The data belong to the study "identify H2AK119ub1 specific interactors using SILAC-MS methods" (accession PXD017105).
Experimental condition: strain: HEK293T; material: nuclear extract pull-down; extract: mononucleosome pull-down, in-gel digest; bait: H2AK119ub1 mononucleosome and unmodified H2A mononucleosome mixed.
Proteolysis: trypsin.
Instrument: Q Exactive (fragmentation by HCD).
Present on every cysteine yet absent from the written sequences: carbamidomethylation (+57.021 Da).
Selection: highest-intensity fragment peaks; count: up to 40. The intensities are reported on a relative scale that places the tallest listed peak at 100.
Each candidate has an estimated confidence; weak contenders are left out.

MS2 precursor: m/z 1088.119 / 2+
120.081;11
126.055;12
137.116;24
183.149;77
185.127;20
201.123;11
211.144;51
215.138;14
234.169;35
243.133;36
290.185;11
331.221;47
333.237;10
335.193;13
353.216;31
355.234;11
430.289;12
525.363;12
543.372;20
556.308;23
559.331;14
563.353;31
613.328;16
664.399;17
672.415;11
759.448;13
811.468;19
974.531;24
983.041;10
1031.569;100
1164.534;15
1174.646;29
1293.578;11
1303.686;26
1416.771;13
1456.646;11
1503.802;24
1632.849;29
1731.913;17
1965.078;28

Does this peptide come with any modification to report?
Yes. Present: a heavy SILAC label on K4 and a heavy SILAC label on R19.

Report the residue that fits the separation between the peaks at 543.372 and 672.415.
Gap 129.043: glutamate (E), residue mass 129.043.

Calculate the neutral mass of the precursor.
The calculation (m/z − 1.00728) × 2 returns 2174.223 Da.

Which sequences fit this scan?
LPPK(+8)VESLESLYFTPIPAR(+10) (90%)

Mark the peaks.
- imm F, 120.081
- a2, 183.149
- y1, 185.127
- internal SL, 201.123
- b2, 211.144
- internal LE-CO, 215.138
- internal PK(+8), 234.169
- internal LE, 243.133
- b3-H2O, 290.185
- internal PPK(+8), 331.221
- internal PK(+8)V, 333.237
- y3, 353.216
- internal PPK(+8)V, 430.289
- b5-H2O, 525.363
- b5, 543.372
- internal PPK(+8)VE, 559.331
- y5, 563.353
- y6, 664.399
- b6, 672.415
- b7, 759.448
- y7, 811.468
- y8, 974.531
- y17++, 983.041
- y18++, 1031.569
- y10, 1174.646
- y11, 1303.686
- y12, 1416.771
- y13, 1503.802
- y14, 1632.849
- y15, 1731.913
- y17, 1965.078

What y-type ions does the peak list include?
y1, y3, y5, y6, y7, y8, y10, y11, y12, y13, y14, y15, y17 and y18.

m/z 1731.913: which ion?
mz=1731.913; ion=y15; description=the last 15 residues (VESLESLYFTPIPAR), charge 1+

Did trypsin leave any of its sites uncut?
There are none.